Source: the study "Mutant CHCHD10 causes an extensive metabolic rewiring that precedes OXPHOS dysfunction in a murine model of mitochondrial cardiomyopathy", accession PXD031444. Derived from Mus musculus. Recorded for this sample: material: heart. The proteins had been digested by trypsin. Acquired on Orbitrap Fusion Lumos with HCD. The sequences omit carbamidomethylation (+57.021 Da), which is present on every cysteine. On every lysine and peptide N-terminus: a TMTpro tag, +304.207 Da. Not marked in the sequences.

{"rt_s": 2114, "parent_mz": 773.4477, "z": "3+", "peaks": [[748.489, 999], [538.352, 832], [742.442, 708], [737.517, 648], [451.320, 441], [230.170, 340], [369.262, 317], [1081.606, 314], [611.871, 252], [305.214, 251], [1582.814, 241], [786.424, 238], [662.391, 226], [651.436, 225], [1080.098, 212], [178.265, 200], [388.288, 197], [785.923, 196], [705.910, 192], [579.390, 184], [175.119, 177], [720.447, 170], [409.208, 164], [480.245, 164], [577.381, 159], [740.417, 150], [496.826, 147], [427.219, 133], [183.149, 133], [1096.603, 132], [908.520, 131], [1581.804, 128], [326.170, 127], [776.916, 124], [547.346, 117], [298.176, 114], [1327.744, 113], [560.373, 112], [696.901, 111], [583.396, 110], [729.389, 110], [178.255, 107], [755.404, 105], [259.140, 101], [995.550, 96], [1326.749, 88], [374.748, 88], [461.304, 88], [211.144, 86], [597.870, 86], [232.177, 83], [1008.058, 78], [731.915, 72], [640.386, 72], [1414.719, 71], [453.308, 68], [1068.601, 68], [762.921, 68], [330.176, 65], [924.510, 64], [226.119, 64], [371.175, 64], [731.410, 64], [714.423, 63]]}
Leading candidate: KPASTETSCPLSK (confidence 99%)
Modified residues: only the fixed ones
Formula: C82[13C]21H175N19[15N]6O31S
Monoisotopic mass: 2317.3133 Da
Mass error: +3.4 ppm
Matched intensity: 56%
Bond coverage: 11 of 12
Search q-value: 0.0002
Protein's organism: Mus musculus
Measured neutral mass: 2317.321 Da
Ions assigned: 183.15 (internal-PL-CO) | 211.14 (internal-PL) | 298.18 (internal-PLS) | 305.21 (cleaved tag) | 369.26 (b1^2) | 371.18 (internal-CPL) | 374.75 (y4^2) | 451.32 (y1) | 453.31 (b3^2) | 496.83 (b4^2) | 538.35 (y2) | 547.35 (b5^2) | 611.87 (b6^2) | 651.44 (y3) | 662.39 (b7^2) | 696.90 (b8-H2O^2) | 705.91 (b8^2) | 737.52 (b1) | 748.49 (y4) | 776.92 (b9-H2O^2) | 785.92 (b9^2) | 786.42 (b9^2 M+1) | 908.52 (y5) | 995.55 (y6) | 1096.60 (y7) | 1581.80 (y12) | 1582.81 (y12 M+1)